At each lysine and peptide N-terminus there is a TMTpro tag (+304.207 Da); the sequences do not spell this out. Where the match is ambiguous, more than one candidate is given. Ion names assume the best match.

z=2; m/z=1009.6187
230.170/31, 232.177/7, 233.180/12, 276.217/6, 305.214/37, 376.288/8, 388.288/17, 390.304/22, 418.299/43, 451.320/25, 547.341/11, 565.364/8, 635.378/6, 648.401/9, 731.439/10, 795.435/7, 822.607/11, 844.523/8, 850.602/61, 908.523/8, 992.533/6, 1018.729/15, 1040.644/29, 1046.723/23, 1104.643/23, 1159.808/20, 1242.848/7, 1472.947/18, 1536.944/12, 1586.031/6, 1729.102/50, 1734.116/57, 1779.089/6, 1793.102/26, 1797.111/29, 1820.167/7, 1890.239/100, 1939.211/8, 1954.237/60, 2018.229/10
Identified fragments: 451.320 y1; 565.364 y2; 418.299 b1; 850.602 b2; 1046.723 b4; 1159.808 b5; 648.401 y3-CH4SO; 795.435 y4-CH4SO; 908.523 y5-CH4SO; 1104.643 y7-CH4SO; 1536.944 y8-CH4SO; 1242.848 b6-CH4SO; 390.304 a1; 822.607 a2; 1018.729 a4; 2018.229 parent; 305.214 tag ion
Likeliest peptide: IKPVLM[+15.9949]M[+15.9949]NK
Estimated probability: 99%
Calculated monoisotopic mass: 2017.2250 Da
Mass error: -1.0 ppm
Protein match: Elongation factor 2 (EEF2, P13639)
Neutral mass: 2017.223 Da
Stretches of unproven order: P3-V4

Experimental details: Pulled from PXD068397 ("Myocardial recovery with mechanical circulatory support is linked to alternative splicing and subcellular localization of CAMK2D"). The sample is from Homo sapiens. The enzyme used for digestion was trypsin. Mass spectrometer: Q Exactive HF-X. Fragment m/z values are singly charged equivalents where a charge could be assigned, and as recorded otherwise.